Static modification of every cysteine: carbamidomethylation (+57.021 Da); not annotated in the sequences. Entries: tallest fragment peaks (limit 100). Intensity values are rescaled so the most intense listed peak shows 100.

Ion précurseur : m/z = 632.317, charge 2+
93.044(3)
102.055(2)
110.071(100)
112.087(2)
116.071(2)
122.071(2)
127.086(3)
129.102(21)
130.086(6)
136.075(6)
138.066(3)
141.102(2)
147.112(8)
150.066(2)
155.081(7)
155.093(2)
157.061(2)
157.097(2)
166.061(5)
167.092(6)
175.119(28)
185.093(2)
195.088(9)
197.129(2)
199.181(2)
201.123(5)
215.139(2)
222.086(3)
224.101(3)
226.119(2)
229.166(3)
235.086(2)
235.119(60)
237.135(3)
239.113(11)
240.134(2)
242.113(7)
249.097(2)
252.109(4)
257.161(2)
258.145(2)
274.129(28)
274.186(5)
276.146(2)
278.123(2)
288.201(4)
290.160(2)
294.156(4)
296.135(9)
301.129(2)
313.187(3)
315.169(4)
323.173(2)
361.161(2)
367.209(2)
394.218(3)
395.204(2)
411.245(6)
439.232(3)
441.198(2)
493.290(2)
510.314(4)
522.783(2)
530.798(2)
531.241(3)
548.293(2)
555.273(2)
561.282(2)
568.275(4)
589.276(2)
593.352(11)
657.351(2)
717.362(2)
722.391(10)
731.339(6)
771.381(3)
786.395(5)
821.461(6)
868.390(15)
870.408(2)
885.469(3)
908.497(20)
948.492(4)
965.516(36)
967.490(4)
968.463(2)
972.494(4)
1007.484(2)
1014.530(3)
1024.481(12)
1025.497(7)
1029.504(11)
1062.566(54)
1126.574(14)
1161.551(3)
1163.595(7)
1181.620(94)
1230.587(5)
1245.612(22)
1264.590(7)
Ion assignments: 102.055 = imm. E, 110.071 = imm. H, 112.087 = imm. R-NH3, 175.119 = y1, 224.101 = PGS-H2O internal, 235.119 = b2, 242.113 = PGS internal, 257.161 = y2-NH3, 274.129 = b3-H2O, 274.186 = y2, 361.161 = b4-H2O, 394.218 = y3-NH3, 411.245 = y3, 493.290 = y4-NH3, 510.314 = y4, 555.273 = y10-NH3 2+, 589.276 = b6-H2O, 593.352 = y5-CH4SO, 657.351 = y5, 722.391 = y6-CH4SO, 786.395 = y6, 821.461 = y7-CH4SO, 885.469 = y7, 908.497 = y8-CH4SO, 965.516 = y9-CH4SO, 972.494 = y8, 1029.504 = y9, 1062.566 = y10-CH4SO, 1126.574 = y10
Best hit: HPGSVEM[Oxidation]VHVR
P(correct): 99%
Modified residues: oxidation on M7 | Elemental formula: C53H86N18O16S | Monoisotopic mass: 1262.6190 Da | Backbone bonds with an ion: 10 of 10 | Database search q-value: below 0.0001 | Neutral mass: 1262.619 Da | Order not shown by the fragments: none

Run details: Material from Schistosoma mansoni was analysed. Experimental condition: material: male posterior third (back end); time: adult, 45 days after mouse infection; sex: male. The digest was prepared with trypsin.